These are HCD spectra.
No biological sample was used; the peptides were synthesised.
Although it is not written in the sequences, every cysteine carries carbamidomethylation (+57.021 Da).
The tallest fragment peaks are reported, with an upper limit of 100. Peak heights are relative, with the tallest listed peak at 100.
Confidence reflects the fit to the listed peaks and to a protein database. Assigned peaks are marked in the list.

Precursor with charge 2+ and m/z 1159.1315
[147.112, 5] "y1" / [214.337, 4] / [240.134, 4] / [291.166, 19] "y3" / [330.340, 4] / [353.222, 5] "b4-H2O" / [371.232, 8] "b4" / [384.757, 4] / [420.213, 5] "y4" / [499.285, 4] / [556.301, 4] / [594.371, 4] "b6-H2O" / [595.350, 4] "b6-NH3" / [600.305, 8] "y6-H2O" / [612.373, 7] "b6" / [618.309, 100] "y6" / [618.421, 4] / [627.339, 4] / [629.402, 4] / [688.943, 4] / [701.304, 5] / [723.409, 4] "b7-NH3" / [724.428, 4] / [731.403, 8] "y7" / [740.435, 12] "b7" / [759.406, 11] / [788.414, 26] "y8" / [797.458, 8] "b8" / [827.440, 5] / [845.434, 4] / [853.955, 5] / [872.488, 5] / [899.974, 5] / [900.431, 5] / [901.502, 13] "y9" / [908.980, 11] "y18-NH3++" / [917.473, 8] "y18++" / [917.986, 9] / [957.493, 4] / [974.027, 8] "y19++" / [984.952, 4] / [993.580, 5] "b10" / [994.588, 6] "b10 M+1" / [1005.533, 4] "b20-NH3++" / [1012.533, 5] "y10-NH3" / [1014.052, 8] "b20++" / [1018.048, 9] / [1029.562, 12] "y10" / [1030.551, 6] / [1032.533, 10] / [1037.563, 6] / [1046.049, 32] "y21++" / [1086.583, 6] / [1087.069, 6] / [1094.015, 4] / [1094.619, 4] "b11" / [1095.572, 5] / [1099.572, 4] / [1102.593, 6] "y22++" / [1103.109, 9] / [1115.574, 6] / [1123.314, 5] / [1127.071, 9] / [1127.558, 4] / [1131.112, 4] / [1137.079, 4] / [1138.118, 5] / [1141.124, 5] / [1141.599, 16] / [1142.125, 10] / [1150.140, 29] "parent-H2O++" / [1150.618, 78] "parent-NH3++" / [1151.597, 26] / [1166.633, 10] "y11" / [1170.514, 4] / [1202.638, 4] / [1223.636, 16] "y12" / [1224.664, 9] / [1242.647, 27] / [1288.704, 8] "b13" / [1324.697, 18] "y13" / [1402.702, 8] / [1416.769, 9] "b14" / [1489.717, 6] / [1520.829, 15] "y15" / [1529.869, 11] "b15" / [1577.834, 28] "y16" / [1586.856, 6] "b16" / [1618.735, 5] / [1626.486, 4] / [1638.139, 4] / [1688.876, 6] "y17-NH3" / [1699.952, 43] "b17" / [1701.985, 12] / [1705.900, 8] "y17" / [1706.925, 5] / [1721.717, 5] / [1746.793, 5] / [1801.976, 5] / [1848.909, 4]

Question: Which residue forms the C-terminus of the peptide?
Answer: Lysine, written K.

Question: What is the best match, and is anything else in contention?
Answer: {"ILGSLQQGPVTGHQLGLPTEGSK": "firm, 99%"}

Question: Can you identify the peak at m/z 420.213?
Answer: At m/z 420.213 the ion is y4, which denotes the last 4 residues (EGSK), charge 1+.

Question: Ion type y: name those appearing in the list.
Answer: y1, y3, y4, y6, y7, y8, y9, y10, y11, y12, y13, y15, y16, y17, y18, y19, y21 and y22.

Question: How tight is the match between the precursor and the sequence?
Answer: Against the calculated m/z of 1159.1292, the error is +2.0 ppm.